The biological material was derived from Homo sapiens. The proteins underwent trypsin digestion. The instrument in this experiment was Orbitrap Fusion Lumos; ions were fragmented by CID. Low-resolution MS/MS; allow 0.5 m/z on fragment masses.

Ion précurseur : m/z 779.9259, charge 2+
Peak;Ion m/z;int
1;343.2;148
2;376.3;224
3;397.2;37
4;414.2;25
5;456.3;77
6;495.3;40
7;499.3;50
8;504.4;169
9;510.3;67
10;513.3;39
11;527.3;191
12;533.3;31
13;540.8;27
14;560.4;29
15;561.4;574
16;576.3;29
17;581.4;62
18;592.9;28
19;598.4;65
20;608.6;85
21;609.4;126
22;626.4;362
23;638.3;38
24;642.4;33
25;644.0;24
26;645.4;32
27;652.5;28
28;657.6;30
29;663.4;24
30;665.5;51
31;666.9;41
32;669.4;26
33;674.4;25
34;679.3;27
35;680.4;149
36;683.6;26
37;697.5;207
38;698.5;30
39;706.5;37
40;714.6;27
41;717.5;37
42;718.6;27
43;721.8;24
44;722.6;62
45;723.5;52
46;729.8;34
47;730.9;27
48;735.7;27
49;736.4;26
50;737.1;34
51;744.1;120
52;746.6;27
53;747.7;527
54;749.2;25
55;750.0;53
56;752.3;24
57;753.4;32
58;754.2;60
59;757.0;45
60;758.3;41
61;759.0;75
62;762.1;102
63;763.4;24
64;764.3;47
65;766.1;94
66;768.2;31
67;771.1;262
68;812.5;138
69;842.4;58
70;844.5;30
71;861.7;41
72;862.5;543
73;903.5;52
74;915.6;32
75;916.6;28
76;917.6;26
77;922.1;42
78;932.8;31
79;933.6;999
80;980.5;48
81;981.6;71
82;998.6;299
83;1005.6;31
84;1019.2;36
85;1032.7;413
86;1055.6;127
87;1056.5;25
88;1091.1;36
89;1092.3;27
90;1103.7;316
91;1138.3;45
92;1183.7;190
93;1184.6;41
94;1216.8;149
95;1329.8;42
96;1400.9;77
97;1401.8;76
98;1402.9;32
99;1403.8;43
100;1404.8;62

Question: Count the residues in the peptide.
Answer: 12 residues in total.

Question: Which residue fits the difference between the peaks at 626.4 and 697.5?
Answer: Observed 71.1, residue mass 71.0, matched to alanine (A).

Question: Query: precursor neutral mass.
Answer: By the relation M = (m/z − 1.00728) × 2, M is 1557.837 Da.

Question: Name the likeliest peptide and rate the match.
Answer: NDILAVADWGQK(tmt) [99%]

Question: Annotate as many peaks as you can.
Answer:
| m/z | ion |
|---|---|
| 376.3 | y1+ |
| 504.4 | y2+ |
| 561.4 | y3+ |
| 747.7 | y4+ |
| 862.5 | y5+ |
| 933.6 | y6+ |
| 1032.7 | y7+ |
| 1103.7 | y8+ |
| 1216.8 | y9+ |
| 1329.8 | y10+ |
| 343.2 | b3+ |
| 456.3 | b4+ |
| 527.3 | b5+ |
| 626.4 | b6+ |
| 697.5 | b7+ |
| 812.5 | b8+ |
| 998.6 | b9+ |
| 1055.6 | b10+ |
| 1183.7 | b11+ |
| 844.5 | y5-H2O+ |
| 915.6 | y6-H2O+ |
| 510.3 | b5-NH3+ |
| 609.4 | b6-NH3+ |
| 680.4 | b7-NH3+ |
| 980.5 | b9-H2O+ |
| 981.6 | b9-NH3+ |
| 499.3 | a5+ |
| 598.4 | a6+ |
| 771.1 | parent-H2O++ |
| 698.5 | b7+ iso1 |
| 1056.5 | b10+ iso1 |
| 1184.6 | b11+ iso1 |

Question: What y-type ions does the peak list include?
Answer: y1, y2, y3, y4, y5, y6, y7, y8, y9 and y10.

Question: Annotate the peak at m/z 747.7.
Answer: The identity of the m/z 747.7 peak is y4+: the last 4 residues (WGQK), charge 1+.